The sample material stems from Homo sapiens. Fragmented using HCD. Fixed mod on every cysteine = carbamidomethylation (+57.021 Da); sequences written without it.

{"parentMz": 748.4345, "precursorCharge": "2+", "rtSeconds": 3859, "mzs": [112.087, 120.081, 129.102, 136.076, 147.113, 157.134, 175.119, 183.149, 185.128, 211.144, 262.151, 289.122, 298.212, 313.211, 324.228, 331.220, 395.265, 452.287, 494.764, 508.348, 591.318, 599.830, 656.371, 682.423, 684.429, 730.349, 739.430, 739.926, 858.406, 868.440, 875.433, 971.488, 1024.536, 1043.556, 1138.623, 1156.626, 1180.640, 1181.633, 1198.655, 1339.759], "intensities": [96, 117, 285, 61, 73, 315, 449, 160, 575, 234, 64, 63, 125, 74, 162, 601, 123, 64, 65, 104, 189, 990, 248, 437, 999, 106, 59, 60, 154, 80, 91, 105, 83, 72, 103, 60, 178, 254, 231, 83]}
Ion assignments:
y1 +R: 175.119
y2 +R: 331.220
y7: 875.433
y8++ +L: 494.764
y10 +PL: 1198.655
y10++: 599.830
y11++ +L: 656.371
b2 +AL: 185.128
b3 +L: 298.212
b4 +P: 395.265
b5 +L: 508.348
y2-H2O: 313.211
y6-NH3: 730.349
y7-NH3: 858.406
y8-NH3: 971.488
y10-H2O: 1180.640
y10-NH3: 1181.633
y10-NH3++: 591.318
a2: 157.134
precursor-H2O++: 739.430
precursor-NH3++: 739.926
internal-LP-CO: 183.149
internal-LP: 211.144
internal-LLP: 324.228
internal-PLLQ: 452.287
R-NH3 immonium: 112.087
Rank 1: ALLPLLQAETDRR [high, 99%]
Modified residues: none; Source protein: NADH dehydrogenase [ubiquinone] 1 alpha subcomplex subunit 13 (NDUFA13, Q9P0J0); Precursor neutral mass: 1494.854 Da